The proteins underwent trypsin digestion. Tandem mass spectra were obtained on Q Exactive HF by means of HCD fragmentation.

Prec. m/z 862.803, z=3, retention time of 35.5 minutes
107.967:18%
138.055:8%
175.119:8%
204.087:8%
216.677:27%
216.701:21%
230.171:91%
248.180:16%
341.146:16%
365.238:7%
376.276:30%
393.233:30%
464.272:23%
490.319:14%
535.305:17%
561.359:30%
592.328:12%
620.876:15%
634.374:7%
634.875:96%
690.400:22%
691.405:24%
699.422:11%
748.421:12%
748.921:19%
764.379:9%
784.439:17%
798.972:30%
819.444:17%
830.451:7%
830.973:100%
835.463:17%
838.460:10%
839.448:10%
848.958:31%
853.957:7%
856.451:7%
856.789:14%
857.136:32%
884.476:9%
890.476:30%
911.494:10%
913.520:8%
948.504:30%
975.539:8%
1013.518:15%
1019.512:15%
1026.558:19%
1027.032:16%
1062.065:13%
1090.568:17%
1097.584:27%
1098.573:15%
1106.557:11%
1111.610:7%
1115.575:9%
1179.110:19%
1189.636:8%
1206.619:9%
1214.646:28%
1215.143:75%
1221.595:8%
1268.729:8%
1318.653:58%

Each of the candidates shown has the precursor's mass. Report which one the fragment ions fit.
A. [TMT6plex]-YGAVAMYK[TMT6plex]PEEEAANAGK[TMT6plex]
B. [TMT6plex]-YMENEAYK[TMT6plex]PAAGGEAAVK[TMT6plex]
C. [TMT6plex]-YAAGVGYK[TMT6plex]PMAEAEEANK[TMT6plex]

Selected: C, [TMT6plex]-YAAGVGYK[TMT6plex]PMAEAEEANK[TMT6plex].

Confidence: confident
Peak assignments: y(1) = 376.28, y(2) = 490.32, y(3) = 561.36, y(4) = 690.40, y(5) = 819.44, y(6) = 890.48, y(7) = 1019.51, y(8) = 1090.57, y(9) = 1221.60, y(10) = 1318.65, y(11)++ = 838.46, y(13)++ = 948.50, y(15)++ = 1026.56, y(16)++ = 1062.07, y(17)++ = 1097.58, b(1) = 393.23, b(2) = 464.27, b(3) = 535.31, b(4) = 592.33, b(5) = 691.41, b(6) = 748.42, b(7) = 911.49, b(8) = 1268.73, b(8)++ = 634.88, b(10)++ = 748.92, b(11)++ = 784.44, b(12)++ = 848.96, b(13)++ = 884.48, b(15)++ = 1013.52, a(1) = 365.24, precursor-H2O+++ = 856.79, precursor-NH3+++ = 857.14, cleaved tag = 230.17